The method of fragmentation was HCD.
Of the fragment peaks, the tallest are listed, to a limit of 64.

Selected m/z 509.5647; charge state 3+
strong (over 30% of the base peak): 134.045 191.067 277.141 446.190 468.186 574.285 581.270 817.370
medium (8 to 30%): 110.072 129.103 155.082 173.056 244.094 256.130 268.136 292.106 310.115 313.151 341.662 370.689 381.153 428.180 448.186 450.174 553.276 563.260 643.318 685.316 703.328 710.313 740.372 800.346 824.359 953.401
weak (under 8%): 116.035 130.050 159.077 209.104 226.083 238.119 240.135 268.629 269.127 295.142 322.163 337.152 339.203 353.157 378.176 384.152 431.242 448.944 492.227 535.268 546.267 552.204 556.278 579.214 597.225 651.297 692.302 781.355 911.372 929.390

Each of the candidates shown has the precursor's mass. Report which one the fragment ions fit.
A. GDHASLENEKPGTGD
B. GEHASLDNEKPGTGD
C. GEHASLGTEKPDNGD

(A)
b and y ion matches: 14 for A, 9 for B and 2 for C.

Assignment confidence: 99%
Peaks accounted for:
m/z 110.072: immonium H
m/z 116.035: y1-H2O
m/z 134.045: y1
m/z 155.082: PG internal
m/z 159.077: AS internal
m/z 173.056: b2
m/z 191.067: y2
m/z 209.104: HA internal
m/z 226.083: EN-H2O internal
m/z 238.119: PGT-H2O internal
m/z 244.094: EN internal
m/z 256.130: PGT internal
m/z 292.106: b3-H2O
m/z 310.115: b3
m/z 313.151: PGTG internal
m/z 353.157: a4
m/z 381.153: b4
m/z 428.180: y5-H2O
m/z 446.190: y5
m/z 450.174: b5-H2O
m/z 468.186: b5
m/z 553.276: a6
m/z 556.278: y6-H2O
m/z 563.260: b6-H2O
m/z 574.285: y6
m/z 581.270: b6
m/z 685.316: y7-H2O
m/z 692.302: b7-H2O
m/z 703.328: y7
m/z 710.313: b7
m/z 800.346: y8-NH3
m/z 817.370: y8
m/z 824.359: b8
m/z 929.390: y9-NH3
m/z 953.401: b9